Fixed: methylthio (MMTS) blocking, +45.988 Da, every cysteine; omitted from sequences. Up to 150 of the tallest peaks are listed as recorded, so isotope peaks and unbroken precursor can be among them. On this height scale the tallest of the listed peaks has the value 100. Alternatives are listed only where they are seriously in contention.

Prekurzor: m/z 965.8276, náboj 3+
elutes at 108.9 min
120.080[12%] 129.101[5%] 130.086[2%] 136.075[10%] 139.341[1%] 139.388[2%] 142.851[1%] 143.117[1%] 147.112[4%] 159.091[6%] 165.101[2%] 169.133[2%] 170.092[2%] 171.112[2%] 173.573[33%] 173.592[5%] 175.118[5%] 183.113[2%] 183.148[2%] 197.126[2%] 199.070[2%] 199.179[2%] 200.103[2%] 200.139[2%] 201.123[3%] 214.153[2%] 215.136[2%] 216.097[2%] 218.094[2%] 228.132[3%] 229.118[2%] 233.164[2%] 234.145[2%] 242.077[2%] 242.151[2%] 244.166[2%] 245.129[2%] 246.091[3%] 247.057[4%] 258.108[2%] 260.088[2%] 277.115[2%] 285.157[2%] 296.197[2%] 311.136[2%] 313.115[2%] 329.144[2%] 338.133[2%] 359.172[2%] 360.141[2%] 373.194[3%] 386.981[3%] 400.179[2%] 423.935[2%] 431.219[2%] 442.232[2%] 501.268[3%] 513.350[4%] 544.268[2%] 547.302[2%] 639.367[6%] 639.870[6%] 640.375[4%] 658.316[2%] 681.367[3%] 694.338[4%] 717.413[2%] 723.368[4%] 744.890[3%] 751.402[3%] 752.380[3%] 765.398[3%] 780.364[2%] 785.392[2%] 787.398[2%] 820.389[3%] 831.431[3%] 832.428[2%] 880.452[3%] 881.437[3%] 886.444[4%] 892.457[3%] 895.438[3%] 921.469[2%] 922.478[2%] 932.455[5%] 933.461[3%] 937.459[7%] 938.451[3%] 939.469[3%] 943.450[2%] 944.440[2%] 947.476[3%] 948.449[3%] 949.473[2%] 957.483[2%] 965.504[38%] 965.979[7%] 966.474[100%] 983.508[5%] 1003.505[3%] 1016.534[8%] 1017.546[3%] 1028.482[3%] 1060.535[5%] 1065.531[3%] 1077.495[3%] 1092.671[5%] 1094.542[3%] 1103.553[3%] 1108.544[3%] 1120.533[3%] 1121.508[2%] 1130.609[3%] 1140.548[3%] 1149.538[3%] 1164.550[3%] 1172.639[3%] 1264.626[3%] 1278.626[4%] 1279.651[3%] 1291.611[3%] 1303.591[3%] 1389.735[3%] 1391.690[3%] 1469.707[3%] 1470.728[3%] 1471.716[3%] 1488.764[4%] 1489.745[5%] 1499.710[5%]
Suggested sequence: GLYGINEDVFLSVPCILGQNGISDVVK 0.90
Formula: C129H207N31O40S2
Calculated monoisotopic mass: 2894.4558 Da
Mass error: +1.8 ppm
Matched intensity: 14%
Taxon: Mus musculus
Measured neutral mass: 2894.461 Da
What each peak is:
* 120.080 = imm. F
* 129.101 = y1-H2O
* 130.086 = y1-NH3
* 136.075 = imm. Y
* 143.117 = a2
* 147.112 = y1
* 171.112 = b2
* 373.194 = b4-H2O
* 547.302 = y5
* 717.413 = y7
* 744.890 = y14^2+
* 943.450 = b9-H2O
* 944.440 = b9-NH3
* 1016.534 = y10
* 1017.546 = y10 M+1
* 1108.544 = b10
* 1291.611 = b12-NH3
* 1391.690 = y13
* 1470.728 = y14-H2O
* 1471.716 = y14-NH3
* 1488.764 = y14

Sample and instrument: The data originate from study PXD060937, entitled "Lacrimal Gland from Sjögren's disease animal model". Sample from Mus musculus. Conditions of this sample: material: lacrimal gland; strain: NOR/LtJ (NOD-derived); health: Sjögren's disease model (dry eye); time: 38 weeks of age; extract: urea lysate, S-Trap tryptic digest. The digest was prepared with trypsin. Spectra were recorded on Orbitrap Fusion ETD using HCD fragmentation.